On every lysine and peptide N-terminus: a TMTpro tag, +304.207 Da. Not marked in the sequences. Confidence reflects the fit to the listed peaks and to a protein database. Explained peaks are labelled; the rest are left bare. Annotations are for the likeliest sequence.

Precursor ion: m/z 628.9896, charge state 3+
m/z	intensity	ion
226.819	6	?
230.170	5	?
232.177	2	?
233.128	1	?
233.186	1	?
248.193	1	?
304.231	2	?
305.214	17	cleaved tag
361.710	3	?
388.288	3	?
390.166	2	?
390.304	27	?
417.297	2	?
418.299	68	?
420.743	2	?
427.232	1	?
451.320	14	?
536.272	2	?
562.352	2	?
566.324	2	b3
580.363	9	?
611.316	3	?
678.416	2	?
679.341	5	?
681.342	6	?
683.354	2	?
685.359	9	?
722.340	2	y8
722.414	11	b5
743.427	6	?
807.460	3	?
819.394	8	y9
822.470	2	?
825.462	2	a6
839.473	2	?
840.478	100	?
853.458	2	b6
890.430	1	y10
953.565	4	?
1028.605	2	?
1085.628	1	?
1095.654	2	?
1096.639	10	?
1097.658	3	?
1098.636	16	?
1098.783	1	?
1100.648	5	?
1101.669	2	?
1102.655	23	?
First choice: GGFVGMAAAPSGASTGSR
Match confidence: 90%
Mods: only the fixed ones | Calculated monoisotopic mass: 1883.9484 Da | Precursor error: -0.8 ppm | Intensity explained: 11% | Cleavages seen: 6 of 17 | Neutral mass: 1883.947 Da | Cleavage: one end was not made by the enzyme

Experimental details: Proteins were cut into peptides with trypsin. What were the spectra measured on? Orbitrap Fusion Lumos.